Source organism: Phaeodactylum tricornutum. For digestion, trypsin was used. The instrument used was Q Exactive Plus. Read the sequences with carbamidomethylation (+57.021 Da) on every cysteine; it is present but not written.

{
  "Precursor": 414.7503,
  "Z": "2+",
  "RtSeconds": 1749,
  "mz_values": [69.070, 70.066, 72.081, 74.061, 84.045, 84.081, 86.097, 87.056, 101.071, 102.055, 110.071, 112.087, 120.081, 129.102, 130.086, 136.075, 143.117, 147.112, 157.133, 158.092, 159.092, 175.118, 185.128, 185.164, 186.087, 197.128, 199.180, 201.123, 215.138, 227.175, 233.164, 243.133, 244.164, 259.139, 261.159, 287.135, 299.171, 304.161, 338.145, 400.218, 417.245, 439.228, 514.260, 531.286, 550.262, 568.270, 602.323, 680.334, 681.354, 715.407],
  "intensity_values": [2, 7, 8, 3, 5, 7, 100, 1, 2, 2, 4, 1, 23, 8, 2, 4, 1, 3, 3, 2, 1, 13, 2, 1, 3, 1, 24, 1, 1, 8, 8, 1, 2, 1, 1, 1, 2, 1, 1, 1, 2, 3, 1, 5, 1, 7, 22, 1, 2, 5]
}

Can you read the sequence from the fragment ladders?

From precursor m/z 414.7503 and charge 2+, the neutral mass comes to 827.486 Da.

y series, read from the C-terminus, starting from water plus a proton (19.018):
y1 175.118: +156.100 = R
y2 304.161: +129.043 = E
y3 417.245: +113.084 = L/I
y4 531.286: +114.041 = N
y5 602.323: +71.037 = A
y6 715.407: +113.084 = L/I
The whole peptide (MH+) lies 113.09 above the last y ion, matching L/I

The assignment is LLANLER, and calculation gives its mass as 827.487 Da. Note that the steps do not separate L from I.

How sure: 99%
Explained peaks: immonium E-H2O at 84.045, immonium L/I at 86.097, immonium N at 87.056, immonium E at 102.055, immonium R-NH3 at 112.087, int. LA-CO at 157.133, y1-NH3 at 158.092, y1 at 175.118, int. LA at 185.128, int. AN at 186.087, a2 at 199.180, int. LE-CO at 215.138, b2 at 227.175, int. LE at 243.133, y2-NH3 at 287.135, int. LAN at 299.171, y2 at 304.161, y3-NH3 at 400.218, y3 at 417.245, y4-NH3 at 514.260, y4 at 531.286, y5 at 602.323, y6 at 715.407